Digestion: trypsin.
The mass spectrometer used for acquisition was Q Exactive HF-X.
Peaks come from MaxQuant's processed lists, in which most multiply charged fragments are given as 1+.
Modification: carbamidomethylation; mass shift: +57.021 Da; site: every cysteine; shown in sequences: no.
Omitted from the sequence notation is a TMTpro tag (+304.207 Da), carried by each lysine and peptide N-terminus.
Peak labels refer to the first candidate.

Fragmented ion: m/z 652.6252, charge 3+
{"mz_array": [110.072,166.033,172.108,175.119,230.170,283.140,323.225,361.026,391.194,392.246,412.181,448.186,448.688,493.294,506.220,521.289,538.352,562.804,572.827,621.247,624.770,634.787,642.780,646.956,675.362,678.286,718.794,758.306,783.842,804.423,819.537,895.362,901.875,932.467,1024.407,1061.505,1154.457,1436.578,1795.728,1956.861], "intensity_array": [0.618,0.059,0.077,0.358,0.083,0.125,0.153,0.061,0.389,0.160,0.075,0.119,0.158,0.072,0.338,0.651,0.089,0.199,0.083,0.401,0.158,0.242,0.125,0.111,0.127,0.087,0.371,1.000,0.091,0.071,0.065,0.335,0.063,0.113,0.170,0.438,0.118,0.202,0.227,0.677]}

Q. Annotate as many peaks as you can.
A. y1 at 175.119; y3 at 391.194; y4 at 506.220; y5 at 621.247; y6 at 758.306; y7 at 895.362; y7^2 at 448.186; y8 at 1024.407; b1 at 392.246; b2 at 521.289; b4 at 675.362; b6 at 932.467; b7 at 1061.505; a2 at 493.294; parent-NH3^3 at 646.956; PGQ internal at 283.140; EPGQ internal at 412.181; PGQEEH internal at 678.286; imm(H) at 110.072

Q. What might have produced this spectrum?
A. SEPGQEEHHDDSER, secure

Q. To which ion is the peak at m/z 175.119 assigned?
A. The ion at m/z 175.119 is y1, corresponding to the last residue (R), charge 1+.